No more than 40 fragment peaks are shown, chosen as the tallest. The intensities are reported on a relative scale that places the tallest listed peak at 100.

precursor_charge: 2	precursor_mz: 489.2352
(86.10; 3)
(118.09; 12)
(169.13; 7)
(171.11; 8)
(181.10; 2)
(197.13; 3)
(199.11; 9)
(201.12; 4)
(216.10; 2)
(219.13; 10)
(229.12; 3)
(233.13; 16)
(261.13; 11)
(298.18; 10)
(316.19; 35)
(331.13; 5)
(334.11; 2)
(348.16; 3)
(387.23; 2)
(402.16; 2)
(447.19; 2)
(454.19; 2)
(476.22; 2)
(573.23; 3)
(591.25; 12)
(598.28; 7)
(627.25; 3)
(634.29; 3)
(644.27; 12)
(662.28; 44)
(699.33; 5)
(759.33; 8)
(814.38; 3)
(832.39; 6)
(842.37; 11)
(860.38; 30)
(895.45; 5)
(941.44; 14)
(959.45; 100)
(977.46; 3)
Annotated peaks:
- L/I immonium, 86.10
- y1, 118.09
- int. PT-CO, 171.11
- int. PT-H2O, 181.10
- b2-CH4SO, 197.13
- int. PT, 199.11
- y2-H2O, 201.12
- int. SQ, 216.10
- y2, 219.13
- a2, 233.13
- b2, 261.13
- y3-H2O, 298.18
- y3, 316.19
- int. SQD, 331.13
- b3, 348.16
- y4, 387.23
- int. SQDA, 402.16
- b4, 476.22
- b5-H2O, 573.23
- b5, 591.25
- b6-CH4SO, 598.28
- a6, 634.29
- b6-H2O, 644.27
- b6, 662.28
- y7-H2O, 699.33
- b7, 759.33
- a8, 832.39
- b8-H2O, 842.37
- b8, 860.38
- precursor, 977.46
Peptide: M(+15.99)LSQDAPTV, high, 99%
Modified residues: oxidation on M1; Explained intensity: 67%; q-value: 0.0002; Species: Homo sapiens; Precursor neutral mass: 976.456 Da; Stretches of unproven order: M1-L2

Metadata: Species of origin: Homo sapiens. Conditions of this sample: run type: fraction series; strain: SK-N-MC expressing HLA-A*02:01; material: cells; health: Ewing sarcoma; treatment: untreated; extract: HLA class I peptides (bb7.2 immunoprecipitation); fraction: 4. A protease was not used on the sample before the peptides were measured. Source instrument: Orbitrap Fusion.